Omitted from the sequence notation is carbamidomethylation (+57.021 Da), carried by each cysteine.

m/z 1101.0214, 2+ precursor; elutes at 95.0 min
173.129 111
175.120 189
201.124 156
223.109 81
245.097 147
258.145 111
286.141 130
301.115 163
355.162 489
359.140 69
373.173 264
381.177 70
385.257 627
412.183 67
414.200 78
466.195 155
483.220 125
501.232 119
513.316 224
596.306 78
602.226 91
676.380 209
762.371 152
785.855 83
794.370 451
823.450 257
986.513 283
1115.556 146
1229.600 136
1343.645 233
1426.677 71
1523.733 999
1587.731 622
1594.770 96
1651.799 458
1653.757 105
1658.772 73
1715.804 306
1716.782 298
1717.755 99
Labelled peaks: 175.120: y1 +R; 385.257: y3 +PL; 513.316: y4 +Q; 676.380: y5 +Y; 823.450: y6 +F; 986.513: y7 +Y; 1115.556: y8 +E; 1229.600: y9 +N; 1343.645: y10 +N; 1587.731: y12 +PM[Oxidation]; 794.370: y12²⁺; 1658.772: y13 +A; 1715.804: y14 +G; 286.141: b3 +GDI; 373.173: b4 +S; 1426.677: y11-CH4SO; 1523.733: y12-CH4SO; 762.371: y12-CH4SO²⁺; 785.855: y12-NH3²⁺; 1594.770: y13-CH4SO; 1651.799: y14-CH4SO; 355.162: b4-H2O; 596.306: b7-H2O; 258.145: a3; 173.129: IS-CO internal; 201.124: IS internal; 245.097: PM[Oxidation] internal; 359.140: PM[Oxidation]N internal; 602.226: PM[Oxidation]NNE internal
Call: GDISIGAPM[Oxidation]NNEYFYQPLR (prob. 99%)
Modifications: oxidation on M9
Calculated mass: 2200.0259 Da
Intensity explained: 84%
Bond coverage: 14 of 18
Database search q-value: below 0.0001
Observed mass: 2200.028 Da
Order not fixed by the main ion series: G1-I3, P8-M9, P17-L18

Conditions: The biological source of the sample is Bombyx mori. Sample details: material: whole animal; time: pupa, day 3 post-pupation; stage: pupa. The proteins had been digested by trypsin. Data were collected with HCD fragmentation on Orbitrap Exploris 480.